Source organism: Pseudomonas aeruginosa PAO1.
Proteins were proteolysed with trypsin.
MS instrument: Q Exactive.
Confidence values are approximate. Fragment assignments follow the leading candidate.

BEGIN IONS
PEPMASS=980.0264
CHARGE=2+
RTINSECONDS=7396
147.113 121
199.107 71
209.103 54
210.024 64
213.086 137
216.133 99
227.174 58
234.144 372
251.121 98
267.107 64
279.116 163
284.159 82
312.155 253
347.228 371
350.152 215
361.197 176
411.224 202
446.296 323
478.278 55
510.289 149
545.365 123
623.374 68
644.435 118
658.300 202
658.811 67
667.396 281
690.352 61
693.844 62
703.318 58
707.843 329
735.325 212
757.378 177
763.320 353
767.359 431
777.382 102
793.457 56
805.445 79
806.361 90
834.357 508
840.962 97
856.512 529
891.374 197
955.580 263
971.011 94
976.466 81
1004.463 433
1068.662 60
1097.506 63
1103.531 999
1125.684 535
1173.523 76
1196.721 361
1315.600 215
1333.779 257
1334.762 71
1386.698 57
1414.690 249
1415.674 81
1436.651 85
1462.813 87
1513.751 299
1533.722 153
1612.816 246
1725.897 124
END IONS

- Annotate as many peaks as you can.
  y1+ at 147.113; int(HA) at 209.103; int(PD) at 213.086; y2-H2O+ at 216.133; y2+ at 234.144; a2+ at 251.121; int(EH) at 267.107; b2+ at 279.116; int(VPD) at 312.155; y3+ at 347.228; b3+ at 350.152; int(VPDV) at 411.224; y4+ at 446.296; int(PDVVV) at 510.289; y5+ at 545.365; int(PDVVVL) at 623.374; y6+ at 644.435; y13++ at 667.396; b13++ at 707.843; a6+ at 735.325; b14++ at 757.378; b6+ at 763.320; y15++ at 805.445; a7+ at 806.361; b7+ at 834.357; y16++ at 840.962; y8+ at 856.512; b8+ at 891.374; y9+ at 955.580; prec-H2O++ at 971.011; a9+ at 976.466; b9+ at 1004.463; y10+ at 1068.662; b10+ at 1103.531; y11+ at 1125.684; y12+ at 1196.721; b12+ at 1315.600; y13+ at 1333.779; b13+ at 1414.690; y14+ at 1462.813; b14+ at 1513.751; b15+ at 1612.816; b16+ at 1725.897

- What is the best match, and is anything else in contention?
  1. MFAFEHAGIVPDVVVLSK	0.99